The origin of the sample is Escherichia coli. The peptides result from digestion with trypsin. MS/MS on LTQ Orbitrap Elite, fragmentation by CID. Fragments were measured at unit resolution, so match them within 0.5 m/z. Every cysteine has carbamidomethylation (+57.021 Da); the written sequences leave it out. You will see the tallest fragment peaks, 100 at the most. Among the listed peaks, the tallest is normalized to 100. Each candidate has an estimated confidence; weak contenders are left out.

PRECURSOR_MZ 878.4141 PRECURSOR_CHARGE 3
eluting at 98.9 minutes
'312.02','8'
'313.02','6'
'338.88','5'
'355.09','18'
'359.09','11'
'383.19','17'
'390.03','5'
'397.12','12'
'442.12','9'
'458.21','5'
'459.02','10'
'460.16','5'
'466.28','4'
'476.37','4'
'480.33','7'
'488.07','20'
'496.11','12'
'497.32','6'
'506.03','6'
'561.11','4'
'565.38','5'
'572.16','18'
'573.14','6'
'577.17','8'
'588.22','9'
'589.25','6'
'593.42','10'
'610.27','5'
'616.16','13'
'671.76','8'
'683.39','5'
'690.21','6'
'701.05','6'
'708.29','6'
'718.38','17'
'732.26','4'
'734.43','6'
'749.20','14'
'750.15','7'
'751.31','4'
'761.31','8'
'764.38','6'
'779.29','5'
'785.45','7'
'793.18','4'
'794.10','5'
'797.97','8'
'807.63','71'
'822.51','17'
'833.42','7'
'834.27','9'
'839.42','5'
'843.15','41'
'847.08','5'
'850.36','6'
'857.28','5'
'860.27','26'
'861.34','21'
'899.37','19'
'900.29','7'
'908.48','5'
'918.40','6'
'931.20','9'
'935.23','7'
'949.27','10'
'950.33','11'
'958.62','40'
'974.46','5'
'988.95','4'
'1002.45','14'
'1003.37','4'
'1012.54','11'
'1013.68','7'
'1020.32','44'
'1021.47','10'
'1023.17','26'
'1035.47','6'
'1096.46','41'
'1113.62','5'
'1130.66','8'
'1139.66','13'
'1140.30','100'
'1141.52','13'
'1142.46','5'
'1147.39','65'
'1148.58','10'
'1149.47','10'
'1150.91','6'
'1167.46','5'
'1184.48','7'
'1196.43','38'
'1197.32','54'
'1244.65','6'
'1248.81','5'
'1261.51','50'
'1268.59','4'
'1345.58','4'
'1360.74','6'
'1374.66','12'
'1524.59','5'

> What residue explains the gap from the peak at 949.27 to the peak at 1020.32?
The spacing comes out at 71.05. That corresponds to alanine (A), residue mass 71.04.

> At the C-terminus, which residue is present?
That is arginine (R).

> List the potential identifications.
LQISFECAAPEVDETPRSDESPR, 99%

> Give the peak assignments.
| m/z | ion |
|---|---|
| 355.09 | b3 |
| 359.09 | y3 |
| 442.12 | b4 |
| 488.07 | y4 |
| 572.16 | b5-17 |
| 573.14 | b5-17 isotope |
| 690.21 | y6 |
| 718.38 | b6 |
| 807.63 | y14^2+ |
| 843.15 | y15^2+ |
| 860.27 | b7-18 |
| 931.20 | b8-18 |
| 949.27 | b8 |
| 958.62 | y17^2+ |
| 1002.45 | b9-18 |
| 1020.32 | b9 |
| 1021.47 | b9 isotope |
| 1023.17 | y18^2+ |
| 1096.46 | y19^2+ |
| 1140.30 | y20^2+ |
| 1196.43 | y21^2+ |
| 1345.58 | b12 |